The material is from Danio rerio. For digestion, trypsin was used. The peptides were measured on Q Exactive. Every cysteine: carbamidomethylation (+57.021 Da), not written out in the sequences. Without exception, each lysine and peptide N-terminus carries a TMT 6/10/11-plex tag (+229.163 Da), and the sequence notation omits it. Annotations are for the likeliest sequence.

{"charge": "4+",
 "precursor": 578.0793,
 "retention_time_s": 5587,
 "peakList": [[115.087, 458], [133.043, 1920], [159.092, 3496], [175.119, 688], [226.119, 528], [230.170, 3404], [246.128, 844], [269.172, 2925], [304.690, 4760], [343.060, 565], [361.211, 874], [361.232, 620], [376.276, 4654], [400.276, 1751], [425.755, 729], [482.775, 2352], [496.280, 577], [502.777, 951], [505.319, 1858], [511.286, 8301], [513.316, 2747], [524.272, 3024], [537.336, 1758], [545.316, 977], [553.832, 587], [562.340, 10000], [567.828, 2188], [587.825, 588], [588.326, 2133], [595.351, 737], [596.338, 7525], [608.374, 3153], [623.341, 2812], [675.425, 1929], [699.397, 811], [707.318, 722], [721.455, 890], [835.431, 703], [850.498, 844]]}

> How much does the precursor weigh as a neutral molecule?
Result 2308.288 Da; calc: (m/z − 1.00728) × 4.

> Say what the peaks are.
{"562.340": "y3", "511.286": "b8 2+", "596.338": "b10 2+", "304.690": "b4 2+", "376.276": "y1", "230.170": "tag ion", "608.374": "b4", "269.172": "b3 2+", "482.775": "b7 2+", "567.828": "b9 2+", "675.425": "y4", "133.043": "imm C(cam)", "505.319": "y2", "537.336": "b3", "400.276": "b2", "545.316": "y3-NH3", "502.777": "b8-NH3 2+", "721.455": "b5", "850.498": "b6", "425.755": "b6 2+", "361.232": "b5 2+", "587.825": "b10-NH3 2+"}

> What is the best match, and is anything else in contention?
VAHALENGLGVIACIGEK
P(correct): 99%

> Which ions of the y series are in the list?
y1, y2, y3 and y4.